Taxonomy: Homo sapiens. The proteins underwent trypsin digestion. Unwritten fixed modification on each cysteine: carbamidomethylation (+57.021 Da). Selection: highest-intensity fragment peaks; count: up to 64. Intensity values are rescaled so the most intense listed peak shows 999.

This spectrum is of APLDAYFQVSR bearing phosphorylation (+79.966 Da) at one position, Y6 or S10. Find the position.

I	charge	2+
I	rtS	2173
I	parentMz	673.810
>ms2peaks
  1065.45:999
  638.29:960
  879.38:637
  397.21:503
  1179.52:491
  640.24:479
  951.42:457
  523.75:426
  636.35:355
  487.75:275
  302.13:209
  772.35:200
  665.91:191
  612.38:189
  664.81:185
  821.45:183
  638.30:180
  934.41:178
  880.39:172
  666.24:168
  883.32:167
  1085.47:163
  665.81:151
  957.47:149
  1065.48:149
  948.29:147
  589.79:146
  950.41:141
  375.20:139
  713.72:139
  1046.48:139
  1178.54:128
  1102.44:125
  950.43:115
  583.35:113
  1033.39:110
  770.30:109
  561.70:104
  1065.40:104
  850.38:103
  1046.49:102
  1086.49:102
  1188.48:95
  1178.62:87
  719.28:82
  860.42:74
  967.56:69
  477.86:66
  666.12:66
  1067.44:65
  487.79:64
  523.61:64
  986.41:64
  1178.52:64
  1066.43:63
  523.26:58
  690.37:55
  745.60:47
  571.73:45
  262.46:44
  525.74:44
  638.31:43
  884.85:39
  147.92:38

So it is Y6: APLDAY(+79.97)FQVSR. Judged by y5+ at 636.35, b8+ at 986.41 and b9+ at 1085.47, the fit is to Y6 and not to S10.

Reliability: 99%
Peak labels:
- 1065.45: y8+
- 638.29: y10++
- 879.38: y6+
- 397.21: b4+
- 640.24: int PLDAY(+79.97)
- 636.35: y5+
- 664.81: precursor-H2O++
- 1085.47: b9+
- 950.41: y7+
- 375.20: int FQV
- 986.41: b8+
- 1178.52: y9+